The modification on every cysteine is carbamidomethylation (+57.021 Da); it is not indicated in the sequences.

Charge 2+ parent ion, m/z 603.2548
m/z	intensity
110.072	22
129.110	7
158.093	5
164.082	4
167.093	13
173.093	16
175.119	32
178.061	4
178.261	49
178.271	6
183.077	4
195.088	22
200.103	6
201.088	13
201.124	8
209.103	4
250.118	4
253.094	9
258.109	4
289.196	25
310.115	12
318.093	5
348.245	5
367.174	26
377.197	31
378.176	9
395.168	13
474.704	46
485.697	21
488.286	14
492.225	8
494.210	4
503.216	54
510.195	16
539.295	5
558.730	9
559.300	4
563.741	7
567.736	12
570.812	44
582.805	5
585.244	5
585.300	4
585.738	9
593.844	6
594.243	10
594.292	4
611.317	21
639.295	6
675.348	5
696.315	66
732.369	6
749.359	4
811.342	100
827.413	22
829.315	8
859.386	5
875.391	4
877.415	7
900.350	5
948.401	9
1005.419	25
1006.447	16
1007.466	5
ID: AEGHDGFDAMR (almost certain, 99%)
Mods: none
Theoretical neutral mass: 1204.4931 Da
Bond coverage: 10 of 10
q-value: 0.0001
Precursor neutral mass: 1204.495 Da
Order not fixed by the main ion series: none
Interpreted peaks:
110.072	22	immonium H
129.110	7	unassigned
158.093	5	y1-NH3
164.082	4	unassigned
167.093	13	int. GH-CO
173.093	16	a2
175.119	32	y1
178.061	4	unassigned
178.261	49	unassigned
178.271	6	unassigned
183.077	4	b2-H2O
195.088	22	int. GH
200.103	6	unassigned
201.088	13	b2
201.124	8	unassigned
209.103	4	unassigned
250.118	4	unassigned
253.094	9	int. HD
258.109	4	b3
289.196	25	unassigned
310.115	12	int. GHD
318.093	5	unassigned
348.245	5	unassigned
367.174	26	a4
377.197	31	y3
378.176	9	unassigned
395.168	13	b4
474.704	46	y8++
485.697	21	unassigned
488.286	14	unassigned
492.225	8	y4
494.210	4	y9-H2O++
503.216	54	y9++
510.195	16	b5
539.295	5	unassigned
558.730	9	y10-H2O++
559.300	4	unassigned
563.741	7	unassigned
567.736	12	y10++
570.812	44	unassigned
582.805	5	unassigned
585.244	5	unassigned
585.300	4	unassigned
585.738	9	unassigned
593.844	6	unassigned
594.243	10	unassigned
594.292	4	unassigned
611.317	21	unassigned
639.295	6	y5
675.348	5	unassigned
696.315	66	y6
732.369	6	unassigned
749.359	4	unassigned
811.342	100	y7
827.413	22	unassigned
829.315	8	b8
859.386	5	unassigned
875.391	4	unassigned
877.415	7	unassigned
900.350	5	b9
948.401	9	y8
1005.419	25	y9
1006.447	16	unassigned
1007.466	5	unassigned

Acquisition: The sample derives from Rhizobium etli CFN 42. The sample: strain: CFN42; material: free-living cells; setting: free-living culture; time: 6 h growth; medium: minimal medium with ammonium chloride and succinate. Enzyme: trypsin. Run on LTQ, fragmented with HCD.